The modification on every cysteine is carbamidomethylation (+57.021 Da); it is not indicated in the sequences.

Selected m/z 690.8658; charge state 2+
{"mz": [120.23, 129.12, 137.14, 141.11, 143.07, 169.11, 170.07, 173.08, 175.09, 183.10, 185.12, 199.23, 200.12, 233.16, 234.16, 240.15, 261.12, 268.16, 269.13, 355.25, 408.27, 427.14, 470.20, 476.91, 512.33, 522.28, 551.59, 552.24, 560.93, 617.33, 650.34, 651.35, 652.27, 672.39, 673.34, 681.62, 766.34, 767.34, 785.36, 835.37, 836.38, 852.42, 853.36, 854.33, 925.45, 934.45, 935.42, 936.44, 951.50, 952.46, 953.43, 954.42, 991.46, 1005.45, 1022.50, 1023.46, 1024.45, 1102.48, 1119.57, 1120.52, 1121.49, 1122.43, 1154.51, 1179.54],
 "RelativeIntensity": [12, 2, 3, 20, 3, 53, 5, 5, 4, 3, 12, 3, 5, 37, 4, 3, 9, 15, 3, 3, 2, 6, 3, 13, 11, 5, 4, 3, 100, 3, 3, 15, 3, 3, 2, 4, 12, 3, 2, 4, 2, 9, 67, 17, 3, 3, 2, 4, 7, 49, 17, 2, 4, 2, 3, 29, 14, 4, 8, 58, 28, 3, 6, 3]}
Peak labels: y10^2 at 560.93, y7 at 853.36, y10 at 1120.52, y8 at 952.46, a2 at 233.16, y9 at 1023.46, y10+i at 1121.49, y7+i at 854.33, y8+i at 953.43, y5 at 651.35, y9+i at 1024.45, y8^2 at 476.91, y6 at 766.34, y1 at 185.12, y9^2 at 512.33, b2 at 261.12, y7^2 at 427.14, y4 at 522.28, y10-H2O at 1102.48, y7-H2O at 835.37, y6+i at 767.34, y8-H2O at 934.45, y5+i at 652.27, b11-NH3 at 1179.54, y11^2 at 617.33, y9-H2O at 1005.45, y3 at 408.27
Best match: FLPAVSDENSK(+8.01)R(+10.01) - 99%
Modified residues: a heavy SILAC label on K11 and a heavy SILAC label on R12
Theoretical neutral mass: 1379.7164 Da
Error: +0.5 ppm
Matched intensity: 70%
Organism: Homo sapiens
Neutral mass: 1379.717 Da

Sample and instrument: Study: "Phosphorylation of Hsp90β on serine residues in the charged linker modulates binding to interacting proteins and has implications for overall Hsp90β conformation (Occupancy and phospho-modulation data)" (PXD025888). The analysed material came from Homo sapiens. Spectra from Orbitrap Fusion. MS2 resolution: low (0.5 m/z tolerance).